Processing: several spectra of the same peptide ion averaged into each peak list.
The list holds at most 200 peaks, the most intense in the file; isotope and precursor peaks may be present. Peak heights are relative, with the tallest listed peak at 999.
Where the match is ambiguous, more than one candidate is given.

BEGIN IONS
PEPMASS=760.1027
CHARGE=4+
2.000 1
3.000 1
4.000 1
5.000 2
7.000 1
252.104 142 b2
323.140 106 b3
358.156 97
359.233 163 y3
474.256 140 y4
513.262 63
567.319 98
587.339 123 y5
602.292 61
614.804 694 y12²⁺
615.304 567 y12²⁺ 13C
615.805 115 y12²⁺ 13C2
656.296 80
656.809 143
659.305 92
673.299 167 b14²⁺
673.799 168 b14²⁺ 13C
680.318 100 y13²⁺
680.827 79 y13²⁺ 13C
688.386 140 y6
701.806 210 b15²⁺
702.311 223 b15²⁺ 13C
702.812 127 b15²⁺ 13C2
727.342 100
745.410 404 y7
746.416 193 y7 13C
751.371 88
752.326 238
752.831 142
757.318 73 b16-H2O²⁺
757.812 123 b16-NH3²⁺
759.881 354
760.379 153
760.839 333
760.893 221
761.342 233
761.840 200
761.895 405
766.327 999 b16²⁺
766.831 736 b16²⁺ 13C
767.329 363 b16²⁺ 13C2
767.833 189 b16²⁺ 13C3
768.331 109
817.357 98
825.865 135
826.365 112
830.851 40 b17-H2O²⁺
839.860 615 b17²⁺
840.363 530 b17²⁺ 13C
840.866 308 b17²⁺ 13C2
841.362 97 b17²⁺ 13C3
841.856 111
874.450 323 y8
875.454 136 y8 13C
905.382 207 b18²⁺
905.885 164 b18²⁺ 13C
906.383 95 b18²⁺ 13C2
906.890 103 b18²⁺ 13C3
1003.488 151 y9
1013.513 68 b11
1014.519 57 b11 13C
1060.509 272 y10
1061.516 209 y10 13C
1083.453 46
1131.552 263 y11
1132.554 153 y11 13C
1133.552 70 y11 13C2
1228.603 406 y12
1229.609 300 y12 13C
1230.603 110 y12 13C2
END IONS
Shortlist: {"NHAVGIGGHAVDGC[Carbamidomethyl]GEFMPAGEEGTLDALR": "almost certain"}
Modified residues: carbamidomethylation on C14
Theoretical neutral mass: 3036.3818 Da
Explained intensity: 75%
Backbone bonds with an ion: 17 of 29
Order taken from the database: N1-H2, V4-V11, D12-C14, A28-R30

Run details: The sample comes from Zea mays. Precursors were fragmented using CID.